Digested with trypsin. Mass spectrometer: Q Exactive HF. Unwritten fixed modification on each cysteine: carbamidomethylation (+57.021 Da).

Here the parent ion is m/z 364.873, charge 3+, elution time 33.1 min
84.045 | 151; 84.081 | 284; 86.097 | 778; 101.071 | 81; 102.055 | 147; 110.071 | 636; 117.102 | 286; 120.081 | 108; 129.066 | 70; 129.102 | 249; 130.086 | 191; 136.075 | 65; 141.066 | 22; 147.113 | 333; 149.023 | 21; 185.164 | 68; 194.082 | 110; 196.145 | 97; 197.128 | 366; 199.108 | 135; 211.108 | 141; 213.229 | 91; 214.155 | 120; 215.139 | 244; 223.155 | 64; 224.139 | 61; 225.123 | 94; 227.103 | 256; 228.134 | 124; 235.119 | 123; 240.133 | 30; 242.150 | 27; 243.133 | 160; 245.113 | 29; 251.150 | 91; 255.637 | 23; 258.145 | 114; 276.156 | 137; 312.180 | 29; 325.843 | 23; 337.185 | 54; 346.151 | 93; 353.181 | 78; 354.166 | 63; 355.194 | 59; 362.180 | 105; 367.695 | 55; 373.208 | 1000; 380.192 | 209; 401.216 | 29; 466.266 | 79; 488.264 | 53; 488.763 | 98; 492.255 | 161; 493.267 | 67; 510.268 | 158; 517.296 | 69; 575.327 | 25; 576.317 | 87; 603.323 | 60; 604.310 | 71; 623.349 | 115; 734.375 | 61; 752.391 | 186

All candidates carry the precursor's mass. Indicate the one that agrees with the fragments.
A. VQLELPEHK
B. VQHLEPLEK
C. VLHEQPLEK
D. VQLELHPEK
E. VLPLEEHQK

Option D. Matched ions (b and y): 7 for A, 3 for B, 3 for C, 9 for D and 1 for E.

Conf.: 0.99
Peak labels: 84.05 = immonium E-H2O, 84.08 = immonium K-NH3, 86.10 = immonium L/I, 101.07 = immonium Q, 102.06 = immonium E, 110.07 = immonium H, 129.10 = y1-H2O, 130.09 = y1-NH3, 147.11 = y1, 199.11 = int. PE-CO, 211.11 = b2-NH3, 214.16 = int. QL-CO, 215.14 = int. LE-CO, 223.16 = int. LH-CO, 225.12 = int. LE-H2O, 227.10 = int. PE, 228.13 = b2, 235.12 = int. HP, 242.15 = int. QL, 243.13 = int. LE, 251.15 = int. LH, 255.64 = y4++, 258.15 = y2-H2O, 276.16 = y2, 312.18 = y5++, 355.19 = y3-H2O, 362.18 = int. ELH-H2O, 367.70 = y6-H2O++, 373.21 = y3, 380.19 = int. ELH, 488.26 = y8-H2O++, 488.76 = y8-NH3++, 492.26 = y4-H2O, 510.27 = y4, 623.35 = y5, 734.38 = y6-H2O, 752.39 = y6